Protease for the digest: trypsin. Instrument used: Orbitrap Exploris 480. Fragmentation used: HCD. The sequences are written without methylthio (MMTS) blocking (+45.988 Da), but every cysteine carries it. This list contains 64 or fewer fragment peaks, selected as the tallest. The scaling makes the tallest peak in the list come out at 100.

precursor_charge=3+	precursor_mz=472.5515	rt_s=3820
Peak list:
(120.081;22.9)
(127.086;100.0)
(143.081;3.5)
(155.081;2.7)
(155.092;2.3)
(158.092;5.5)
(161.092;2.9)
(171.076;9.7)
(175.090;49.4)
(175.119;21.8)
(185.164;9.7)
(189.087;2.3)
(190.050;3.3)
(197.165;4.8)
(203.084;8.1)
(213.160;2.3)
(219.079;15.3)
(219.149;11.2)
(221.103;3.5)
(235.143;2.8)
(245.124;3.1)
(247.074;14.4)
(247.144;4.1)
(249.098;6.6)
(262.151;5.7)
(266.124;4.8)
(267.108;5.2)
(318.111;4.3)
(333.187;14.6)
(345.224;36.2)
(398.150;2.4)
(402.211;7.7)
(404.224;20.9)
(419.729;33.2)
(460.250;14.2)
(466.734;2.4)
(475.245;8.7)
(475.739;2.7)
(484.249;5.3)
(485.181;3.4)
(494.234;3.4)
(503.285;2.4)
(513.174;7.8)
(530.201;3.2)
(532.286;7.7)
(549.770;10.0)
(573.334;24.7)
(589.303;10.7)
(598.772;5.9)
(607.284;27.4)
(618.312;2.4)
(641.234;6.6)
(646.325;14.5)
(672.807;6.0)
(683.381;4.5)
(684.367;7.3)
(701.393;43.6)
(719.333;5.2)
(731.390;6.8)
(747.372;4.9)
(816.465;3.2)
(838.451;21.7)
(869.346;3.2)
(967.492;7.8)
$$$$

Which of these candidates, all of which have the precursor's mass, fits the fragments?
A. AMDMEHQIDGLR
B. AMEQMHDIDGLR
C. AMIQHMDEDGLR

Answer: A

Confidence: 99%
Fragment ions:
| m/z | ion |
|---|---|
| 175.09 | a2 |
| 701.39 | y6 |
| 345.22 | y3 |
| 419.73 | y7++ |
| 607.28 | y10++ |
| 573.33 | y5 |
| 175.12 | y1 |
| 838.45 | y7 |
| 219.08 | internal-MD-CO |
| 247.07 | internal-MD |
| 460.25 | y4 |
| 549.77 | y9++ |
| 475.25 | y8-H2O++ |
| 203.08 | b2 |
| 967.49 | y8 |
| 513.17 | internal-DMEH |
| 684.37 | y6-NH3 |
| 249.10 | internal-EH-H2O |
| 672.81 | y11++ |
| 598.77 | y10-NH3++ |
| 158.09 | y1-NH3 |
| 484.25 | y8++ |
| 267.11 | internal-EH |
| 266.12 | internal-HQ |
| 683.38 | y6-H2O |
| 318.11 | b3 |
| 494.23 | internal-HQID |
| 475.74 | y8-NH3++ |
| 398.15 | internal-MEH |